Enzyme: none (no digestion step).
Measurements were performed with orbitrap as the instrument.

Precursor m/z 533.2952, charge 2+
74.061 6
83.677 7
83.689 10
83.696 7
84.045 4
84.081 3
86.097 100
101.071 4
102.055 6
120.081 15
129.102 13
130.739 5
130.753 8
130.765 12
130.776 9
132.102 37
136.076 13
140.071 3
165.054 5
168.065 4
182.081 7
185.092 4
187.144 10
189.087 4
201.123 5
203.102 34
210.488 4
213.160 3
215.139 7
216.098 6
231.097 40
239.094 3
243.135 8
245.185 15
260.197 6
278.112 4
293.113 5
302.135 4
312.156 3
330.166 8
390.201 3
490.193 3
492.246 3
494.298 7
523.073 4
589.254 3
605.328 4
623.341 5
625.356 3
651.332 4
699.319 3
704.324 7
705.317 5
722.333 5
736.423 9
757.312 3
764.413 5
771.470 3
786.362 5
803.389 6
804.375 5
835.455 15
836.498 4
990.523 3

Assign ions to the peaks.
* 132.102 = y1 +L
* 260.197 = y2 +K
* 494.298 = y4 +SF
* 623.341 = y5 +E
* 736.423 = y6 +L
* 231.097 = b2 +TE
* 330.166 = b3 +V
* 605.328 = y5-H2O
* 312.156 = b3-H2O
* 74.061 = a1
* 203.102 = a2
* 213.160 = int. VL
* 215.139 = int. LE-CO
* 243.135 = int. LE
* 492.246 = int. ESFK
* 84.045 = immonium E-H2O
* 84.081 = immonium K-NH3
* 86.097 = immonium L/I
* 102.055 = immonium E
* 120.081 = immonium F

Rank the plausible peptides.
TEVLESFKL (85%); alternatively TLYNTEVLL (15%)
More than one peptide fits the precursor and some of the fragments.

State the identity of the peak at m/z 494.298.
m/z: 494.298 | Ion: y4 | Description: the last 4 residues (SFKL), charge 1+

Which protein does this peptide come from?
Integrator complex subunit 10 (INTS10, Q9NVR2), residues 407 to 415.